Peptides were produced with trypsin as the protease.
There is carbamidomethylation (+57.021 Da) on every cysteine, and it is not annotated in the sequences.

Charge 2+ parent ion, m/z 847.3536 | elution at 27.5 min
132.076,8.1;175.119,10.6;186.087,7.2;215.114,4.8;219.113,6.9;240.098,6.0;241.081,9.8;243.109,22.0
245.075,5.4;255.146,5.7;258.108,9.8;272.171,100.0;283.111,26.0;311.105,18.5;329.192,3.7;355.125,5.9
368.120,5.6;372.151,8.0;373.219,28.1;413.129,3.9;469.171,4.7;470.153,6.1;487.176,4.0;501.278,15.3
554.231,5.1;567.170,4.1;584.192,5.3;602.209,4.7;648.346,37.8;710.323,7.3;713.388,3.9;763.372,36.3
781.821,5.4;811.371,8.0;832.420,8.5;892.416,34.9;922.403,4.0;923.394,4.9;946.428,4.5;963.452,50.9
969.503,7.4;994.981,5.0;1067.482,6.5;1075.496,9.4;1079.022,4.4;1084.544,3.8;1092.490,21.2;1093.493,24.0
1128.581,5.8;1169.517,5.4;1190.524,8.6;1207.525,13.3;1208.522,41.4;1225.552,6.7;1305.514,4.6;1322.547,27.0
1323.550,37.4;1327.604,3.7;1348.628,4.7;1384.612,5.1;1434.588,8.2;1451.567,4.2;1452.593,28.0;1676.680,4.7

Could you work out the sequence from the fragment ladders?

The 2+ precursor ion, m/z 847.3536, has neutral mass 1692.693 Da.

The y ions, taken from the C-terminus, build up from water plus a proton (19.018):
y1 175.119: +156.101 = R
y2 272.171: +97.052 = P
y3 373.219: +101.048 = T
y4 501.278: +128.059 = Q
y5 648.346: +147.068 = F
y6 763.372: +115.026 = D
y7 892.416: +129.044 = E
y8 963.452: +71.036 = A
y9 1092.490: +129.038 = E
y10 1207.525: +115.035 = D
y11 1322.547: +115.022 = D
What remains between the final y ion and the whole peptide (MH+)? 371.15 = unidentified residues

Take a proton (1.007) as the start and read the b series from the N-terminus:
b? 243.109: +242.102 = possibly N + Q (order not shown)
b? 372.151: +129.042 = E
b? 487.176: +115.025 = D
b? 602.209: +115.033 = D

These steps get as far as [242.102]EDDEAEDFQTPR, leaving the gaps open.

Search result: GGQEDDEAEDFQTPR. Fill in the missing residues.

The gap of 242.102 is GGQ, calculated 242.102.
The peptide's calculated mass is 1692.686 Da.

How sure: 99%
Assignments: 175.119: y1, 186.087: int(GQ), 215.114: a3, 240.098: int(QE-H2O), 243.109: b3, 245.075: int(ED), 255.146: y2-NH3, 258.108: int(QE), 272.171: y2, 355.125: b4-NH3, 372.151: b4, 373.219: y3, 469.171: b5-H2O, 470.153: b5-NH3, 487.176: b5, 501.278: y4, 584.192: b6-H2O, 602.209: b6, 648.346: y5, 763.372: y6, 781.821: y13-NH3^2, 892.416: y7, 946.428: y8-NH3, 963.452: y8, 1092.490: y9, 1093.493: y9 isotope, 1207.525: y10, 1305.514: y11-NH3, 1322.547: y11, 1323.550: y11 isotope